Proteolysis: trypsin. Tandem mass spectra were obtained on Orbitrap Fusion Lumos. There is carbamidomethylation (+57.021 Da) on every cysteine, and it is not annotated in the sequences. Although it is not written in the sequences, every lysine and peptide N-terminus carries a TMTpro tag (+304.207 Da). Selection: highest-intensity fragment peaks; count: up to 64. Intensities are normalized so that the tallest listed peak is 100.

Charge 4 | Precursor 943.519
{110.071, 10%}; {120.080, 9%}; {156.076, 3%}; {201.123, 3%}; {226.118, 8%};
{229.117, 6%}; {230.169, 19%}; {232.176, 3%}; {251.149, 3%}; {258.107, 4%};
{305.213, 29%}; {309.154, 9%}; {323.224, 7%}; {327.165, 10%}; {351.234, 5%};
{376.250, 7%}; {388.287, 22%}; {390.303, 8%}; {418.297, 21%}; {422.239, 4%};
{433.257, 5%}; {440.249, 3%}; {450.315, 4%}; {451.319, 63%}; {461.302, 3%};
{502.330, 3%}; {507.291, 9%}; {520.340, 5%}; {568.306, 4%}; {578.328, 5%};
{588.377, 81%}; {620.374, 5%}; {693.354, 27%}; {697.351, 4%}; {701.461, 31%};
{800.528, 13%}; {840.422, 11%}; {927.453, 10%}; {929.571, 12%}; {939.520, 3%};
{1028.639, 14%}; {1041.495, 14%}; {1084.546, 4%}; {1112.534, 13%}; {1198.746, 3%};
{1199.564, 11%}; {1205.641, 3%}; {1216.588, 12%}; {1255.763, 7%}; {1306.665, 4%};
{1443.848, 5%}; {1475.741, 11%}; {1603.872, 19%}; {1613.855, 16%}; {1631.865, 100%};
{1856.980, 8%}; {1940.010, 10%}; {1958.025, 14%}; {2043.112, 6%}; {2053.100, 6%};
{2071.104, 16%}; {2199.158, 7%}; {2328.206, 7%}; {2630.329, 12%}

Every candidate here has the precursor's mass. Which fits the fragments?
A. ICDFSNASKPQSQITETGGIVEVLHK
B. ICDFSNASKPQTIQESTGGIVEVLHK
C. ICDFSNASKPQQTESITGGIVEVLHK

Final answer: B, ICDFSNASKPQTIQESTGGIVEVLHK.

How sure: 0.99
Ion assignments:
* 1631.865 = b9
* 588.377 = y2
* 451.319 = y1
* 701.461 = y3
* 305.213 = intact tag
* 693.354 = b3
* 418.297 = b1
* 1603.872 = a9
* 2071.104 = b13
* 1613.855 = b9-H2O
* 1028.639 = y6
* 1041.495 = b6
* 1958.025 = b12
* 1112.534 = b7
* 800.528 = y4
* 929.571 = y5
* 2630.329 = b19
* 840.422 = b4
* 1199.564 = b8
* 1940.010 = b12-H2O
* 110.071 = H immonium
* 327.165 = PQT internal
* 927.453 = b5
* 309.154 = PQT-H2O internal
* 120.080 = F immonium
* 226.118 = PQ internal
* 390.303 = a1
* 1856.980 = b11
* 2328.206 = b15
* 1255.763 = y9
* 2199.158 = b14
* 229.117 = VE internal
* 2053.100 = b13-H2O
* 2043.112 = a13
* 1443.848 = y11
* 520.340 = SK internal
* 351.234 = y3²⁺
* 578.328 = b2
* 1306.665 = b19-H2O²⁺
* 568.306 = PQTIQ internal
* 697.351 = PQTIQE internal
* 258.107 = QE internal
* 201.123 = VE-CO internal
* 1198.746 = y8
* 440.249 = PQTI internal
* 502.330 = SK-H2O internal
* 251.149 = LH internal